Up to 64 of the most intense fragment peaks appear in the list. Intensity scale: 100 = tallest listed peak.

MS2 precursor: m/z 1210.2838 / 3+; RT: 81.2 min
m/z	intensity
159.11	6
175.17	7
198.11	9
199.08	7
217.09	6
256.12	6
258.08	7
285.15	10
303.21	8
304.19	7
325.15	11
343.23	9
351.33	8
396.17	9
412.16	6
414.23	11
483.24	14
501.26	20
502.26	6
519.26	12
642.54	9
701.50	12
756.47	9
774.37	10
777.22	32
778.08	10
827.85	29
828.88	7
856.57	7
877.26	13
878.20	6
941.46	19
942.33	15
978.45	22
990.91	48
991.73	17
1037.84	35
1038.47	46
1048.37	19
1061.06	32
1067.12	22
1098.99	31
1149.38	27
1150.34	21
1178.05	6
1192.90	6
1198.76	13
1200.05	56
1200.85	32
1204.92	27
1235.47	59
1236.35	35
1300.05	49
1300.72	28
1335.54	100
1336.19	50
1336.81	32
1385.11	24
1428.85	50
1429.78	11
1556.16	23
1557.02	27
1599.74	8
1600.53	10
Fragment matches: 175.17 = y(1), 701.50 = y(5), 351.33 = y(5)(2+), 642.54 = y(10)(2+), 777.22 = y(13)(2+), 827.85 = y(14)(2+), 877.26 = y(15)(2+), 990.91 = y(17)(2+), 1048.37 = y(18)(2+), 1098.99 = y(19)(2+), 1149.38 = y(20)(2+), 1200.05 = y(21)(2+), 1235.47 = y(22)(2+), 1300.05 = y(23)(2+), 1335.54 = y(24)(2+), 1385.11 = y(25)(2+), 1556.16 = y(29)(2+), 1037.84 = y(29)(3+), 1599.74 = y(30)(2+), 303.21 = b(4), 519.26 = b(6), 774.37 = b(9), 1336.81 = y(11)-H2O, 198.11 = b(3)-H2O, 285.15 = b(4)-H2O, 414.23 = b(5)-H2O, 501.26 = b(6)-H2O, 502.26 = b(6)-H2O+i
Top candidate: GSASESPSASVAEATTTDVQVTPTALLQLDREQIR (0.99)
PTMs: none | Intensity explained: 53% | Backbone bonds with an ion: 19 of 34 | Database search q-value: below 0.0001 | Species: Mus musculus | Neutral mass: 3627.830 Da

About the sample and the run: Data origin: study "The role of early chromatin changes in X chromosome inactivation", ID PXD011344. Sample species: Mus musculus. Conditions of this sample: strain: TX1072 female embryonic stem cell line or derived clone; material: embryonic stem cell nuclear extract; extract: anti-FLAG immunoprecipitation, on-bead digest. The digestion used trypsin. Recorded with HCD fragmentation (instrument: Orbitrap Fusion). Fragments were measured at unit resolution, so match them within 0.5 m/z.